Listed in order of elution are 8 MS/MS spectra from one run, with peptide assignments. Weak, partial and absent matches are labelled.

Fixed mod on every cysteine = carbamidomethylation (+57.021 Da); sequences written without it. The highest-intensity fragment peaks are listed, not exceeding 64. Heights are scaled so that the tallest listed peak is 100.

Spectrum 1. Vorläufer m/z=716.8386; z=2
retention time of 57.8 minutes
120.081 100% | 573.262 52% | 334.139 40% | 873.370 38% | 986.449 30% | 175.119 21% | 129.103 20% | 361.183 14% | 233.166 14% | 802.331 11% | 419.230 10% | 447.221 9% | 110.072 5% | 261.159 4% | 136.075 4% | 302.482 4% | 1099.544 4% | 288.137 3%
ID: ADFILANDPDADR
Confidence in the match: almost certain
Order not fixed by the main ion series: A1-F3, N7-D8, P9-D10, A11-D12
Interpreted peaks: 120.081 Imm-F, 175.119 y1, 233.166 internal-FI-CO, 261.159 internal-FI, 334.139 b3, 361.183 y3, 419.230 a4, 447.221 b4, 573.262 y5, 802.331 y7, 873.370 y8, 986.449 y9, 1099.544 y10

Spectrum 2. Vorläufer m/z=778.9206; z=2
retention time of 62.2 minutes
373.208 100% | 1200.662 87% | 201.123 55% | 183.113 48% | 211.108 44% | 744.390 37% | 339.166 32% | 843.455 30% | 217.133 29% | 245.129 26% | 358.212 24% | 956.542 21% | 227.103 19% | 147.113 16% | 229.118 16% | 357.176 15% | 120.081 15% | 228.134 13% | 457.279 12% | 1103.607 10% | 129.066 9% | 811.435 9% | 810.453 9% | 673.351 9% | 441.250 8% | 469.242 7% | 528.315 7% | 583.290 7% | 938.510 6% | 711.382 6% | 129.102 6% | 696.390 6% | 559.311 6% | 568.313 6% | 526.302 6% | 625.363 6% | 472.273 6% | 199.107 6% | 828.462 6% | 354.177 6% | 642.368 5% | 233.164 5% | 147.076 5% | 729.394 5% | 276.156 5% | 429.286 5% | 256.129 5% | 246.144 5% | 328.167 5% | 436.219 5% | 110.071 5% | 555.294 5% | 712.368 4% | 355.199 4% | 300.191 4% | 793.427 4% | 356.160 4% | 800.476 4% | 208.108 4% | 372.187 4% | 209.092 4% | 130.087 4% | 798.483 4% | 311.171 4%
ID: EVQPFLVANSVPEK
Confidence in the match: almost certain
Order not fixed by the main ion series: E1-V2
Interpreted peaks: 120.081 Imm-F, 129.102 y1-H2O, 130.087 y1-NH3, 147.113 y1, 199.107 internal-PE-CO, 201.123 a2, 209.092 internal-PE-H2O, 211.108 b2-H2O, 217.133 internal-PF-CO, 227.103 internal-PE, 228.134 internal-VQ, 229.118 b2, 245.129 internal-PF, 276.156 y2, 339.166 b3-H2O, 355.199 y3-H2O, 357.176 b3, 358.212 internal-PFL, 372.187 internal-VANS, 373.208 y3, 436.219 b4-H2O, 457.279 internal-PFLV, 472.273 y4, 528.315 internal-PFLVA, 559.311 y5, 583.290 b5-H2O, 673.351 y6, 744.390 y7, 843.455 y8, 956.542 y9, 1103.607 y10, 1200.662 y11

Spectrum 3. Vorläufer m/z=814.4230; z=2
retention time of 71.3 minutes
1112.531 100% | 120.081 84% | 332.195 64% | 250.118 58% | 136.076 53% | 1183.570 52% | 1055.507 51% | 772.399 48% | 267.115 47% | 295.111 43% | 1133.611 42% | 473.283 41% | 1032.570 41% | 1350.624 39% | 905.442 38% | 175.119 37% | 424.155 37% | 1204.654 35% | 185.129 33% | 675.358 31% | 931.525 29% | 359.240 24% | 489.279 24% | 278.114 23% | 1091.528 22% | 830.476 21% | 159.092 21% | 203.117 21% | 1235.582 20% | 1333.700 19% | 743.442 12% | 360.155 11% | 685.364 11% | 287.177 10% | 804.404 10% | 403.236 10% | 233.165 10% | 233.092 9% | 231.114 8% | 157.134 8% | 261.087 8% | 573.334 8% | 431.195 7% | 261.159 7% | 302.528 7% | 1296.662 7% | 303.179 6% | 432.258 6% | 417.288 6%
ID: LAFLAGPADSPDGLQR
Confidence in the match: almost certain
Order not fixed by the main ion series: L1-A2, P7-D9, P11-D12, G13-L14
Interpreted peaks: 120.081 Imm-F, 157.134 a2, 175.119 y1, 185.129 b2, 233.165 internal-FL-CO, 261.159 internal-FL, 303.179 y2, 332.195 b3, 403.236 internal-AFLA, 473.283 y4, 573.334 b6, 685.364 y6, 772.399 y7, 1055.507 y10, 1112.531 y11, 1183.570 y12, 1296.662 y13
Probably mixed in: NYDGSWTEWGSAVR (2+), giving 278.114 b2, 432.258 y4, 489.279 y5, 675.358 y6, 804.404 y7, 905.442 y8, 1091.528 y9, 1235.582 y11

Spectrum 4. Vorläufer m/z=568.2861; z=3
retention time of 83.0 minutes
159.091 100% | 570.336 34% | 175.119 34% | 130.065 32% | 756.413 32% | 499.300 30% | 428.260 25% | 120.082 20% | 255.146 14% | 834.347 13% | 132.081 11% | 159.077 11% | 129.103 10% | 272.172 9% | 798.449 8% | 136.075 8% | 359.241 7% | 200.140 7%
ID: CGAVM(ox)VEALWAAGVPR
Confidence in the match: highly likely
Order not fixed by the main ion series: C1-A8, G13-V14
Interpreted peaks: 159.091 Imm-W, 175.119 y1, 255.146 y2-NH3, 272.172 y2, 428.260 y4, 499.300 y5, 570.336 y6, 756.413 y7, 834.347 b8

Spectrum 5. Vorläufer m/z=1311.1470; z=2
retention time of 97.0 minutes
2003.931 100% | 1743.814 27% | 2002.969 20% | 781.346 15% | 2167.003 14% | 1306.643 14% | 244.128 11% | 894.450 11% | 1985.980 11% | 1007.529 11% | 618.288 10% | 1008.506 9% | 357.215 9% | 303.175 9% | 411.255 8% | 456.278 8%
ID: VLSGVYPYGTYDGEILLYGEEQR
Confidence in the match: about even
Other possibilities: VLSGVYPYGSYEGEILLYGEEQR, about even
Interpreted peaks for the leading candidate: 244.128 internal-SGV, 303.175 y2, 357.215 b4, 456.278 b5, 618.288 y5, 781.346 y6, 1007.529 y8, 1306.643 y11, 1985.980 b18-H2O, 2002.969 y17

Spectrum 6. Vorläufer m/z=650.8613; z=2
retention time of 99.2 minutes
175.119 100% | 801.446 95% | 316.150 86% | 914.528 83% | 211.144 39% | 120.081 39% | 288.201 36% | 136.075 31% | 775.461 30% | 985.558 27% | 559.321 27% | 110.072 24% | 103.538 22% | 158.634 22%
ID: SDLAIELAEALR
Confidence in the match: almost certain
Order not fixed by the main ion series: S1-L3, E6-L7, A8-A10
Interpreted peaks: 175.119 y1, 288.201 y2, 316.150 b3, 559.321 y5, 801.446 y7, 914.528 y8, 985.558 y9

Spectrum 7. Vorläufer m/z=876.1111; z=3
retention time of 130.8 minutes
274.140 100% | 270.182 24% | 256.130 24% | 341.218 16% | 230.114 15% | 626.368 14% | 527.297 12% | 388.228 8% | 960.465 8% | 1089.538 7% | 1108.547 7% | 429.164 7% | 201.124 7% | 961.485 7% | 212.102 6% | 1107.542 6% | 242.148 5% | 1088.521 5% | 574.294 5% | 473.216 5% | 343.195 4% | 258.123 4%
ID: GIVAWVNGTPTDDVLTQIQTGWPAS
Confidence in the match: highly likely
Order not fixed by the main ion series: G1-V3, N7-L15, T16-W22, P23-S25
Interpreted peaks: 212.102 internal-TQ-H2O, 230.114 internal-TQ, 242.148 internal-QI, 256.130 y3-H2O, 258.123 internal-AW, 270.182 b3, 274.140 y3, 341.218 b4, 343.195 internal-LTQ, 429.164 internal-PTDD, 473.216 internal-QTGW, 527.297 b5, 626.368 b6, 1088.521 y10

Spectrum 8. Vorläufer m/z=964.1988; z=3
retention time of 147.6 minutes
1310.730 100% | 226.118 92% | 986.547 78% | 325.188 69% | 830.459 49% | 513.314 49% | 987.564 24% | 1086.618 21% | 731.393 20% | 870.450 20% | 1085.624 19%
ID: GVPLWGTMIALAVDGVPQVGVVSMPALGR
Confidence in the match: about even
Interpreted peaks: 226.118 internal-PQ, 325.188 internal-VPQ, 513.314 y5, 731.393 y7, 830.459 y8, 986.547 y10, 1085.624 y11, 1086.618 y11+i, 1310.730 y13

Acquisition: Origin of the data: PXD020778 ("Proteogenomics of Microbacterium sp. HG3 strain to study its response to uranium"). Sampled organism(s): Microbacterium sp. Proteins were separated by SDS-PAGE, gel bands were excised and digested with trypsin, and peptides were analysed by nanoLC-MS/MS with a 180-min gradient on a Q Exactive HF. Conditions of this sample: strain: HG3. Digested with trypsin. Run on Q Exactive HF.